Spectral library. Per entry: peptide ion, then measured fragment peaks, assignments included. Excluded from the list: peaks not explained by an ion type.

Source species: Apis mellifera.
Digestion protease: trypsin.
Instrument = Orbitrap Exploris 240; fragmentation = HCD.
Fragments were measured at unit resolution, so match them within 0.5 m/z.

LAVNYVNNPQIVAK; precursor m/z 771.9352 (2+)
129.18 155 "y1-H2O"
136.15 333 "Y immonium"
147.23 283 "y1"
157.10 463 "a2"
185.22 999 "b2"
200.15 130 "y2-H2O"
218.22 350 "y2"
284.22 264 "b3"
317.26 238 "y3"
381.24 107 "b4-NH3"
398.20 121 "b4"
430.40 183 "y4"
655.46 444 "y6"
883.60 183 "y8"
982.62 186 "y9"
Confidence in the match: 0.99

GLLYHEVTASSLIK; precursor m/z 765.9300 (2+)
129.17 781 "y1-H2O"
136.16 915 "Y immonium"
147.14 999 "y1"
171.21 520 "b2"
242.25 285 "y2-H2O"
260.21 637 "y2"
284.27 554 "b3"
373.23 245 "y3"
713.49 264 "b6"
719.44 385 "y7"
Confidence in the match: 0.99